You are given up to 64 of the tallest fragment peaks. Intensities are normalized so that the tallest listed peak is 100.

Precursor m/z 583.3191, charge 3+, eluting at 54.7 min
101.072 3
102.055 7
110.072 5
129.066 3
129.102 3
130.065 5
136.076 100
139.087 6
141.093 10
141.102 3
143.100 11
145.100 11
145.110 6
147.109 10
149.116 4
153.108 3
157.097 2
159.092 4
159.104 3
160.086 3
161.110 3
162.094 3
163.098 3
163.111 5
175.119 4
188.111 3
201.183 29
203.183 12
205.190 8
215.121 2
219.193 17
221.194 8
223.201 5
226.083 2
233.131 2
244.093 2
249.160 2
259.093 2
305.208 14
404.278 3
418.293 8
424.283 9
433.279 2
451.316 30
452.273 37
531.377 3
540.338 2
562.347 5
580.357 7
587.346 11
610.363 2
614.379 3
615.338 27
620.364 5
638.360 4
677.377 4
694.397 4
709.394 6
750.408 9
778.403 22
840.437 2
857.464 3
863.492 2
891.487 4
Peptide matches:
- [iTRAQ8plex]-FYYIYNEK[iTRAQ8plex] 99%
PTMs: an iTRAQ 8-plex tag on the N-terminus and an iTRAQ 8-plex tag on K8; Chemical formula: C71[13C]14H122N16[15N]2O21; Mass error: -5.0 ppm; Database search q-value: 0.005; Source protein: Complement C3 (C3, P01024); Measured neutral mass: 1746.935 Da; Order not fixed by the main ion series: none
Annotated peaks: 102.055 -> immonium E, 136.076 -> immonium Y, 226.083 -> int NE-H2O, 244.093 -> int NE, 305.208 -> intact tag, 424.283 -> a1+, 451.316 -> y1+, 452.273 -> b1+, 562.347 -> y2-H2O+, 580.357 -> y2+, 587.346 -> a2+, 615.338 -> b2+, 677.377 -> y3-NH3+, 694.397 -> y3+, 750.408 -> a3+, 778.403 -> b3+, 840.437 -> y4-NH3+, 857.464 -> y4+, 863.492 -> a4+, 891.487 -> b4+

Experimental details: Sample origin: Homo sapiens. Conditions of this sample: material: uterosacral ligament connective tissue. The peptides result from digestion with trypsin. The mass spectrometer used for acquisition was Q Exactive.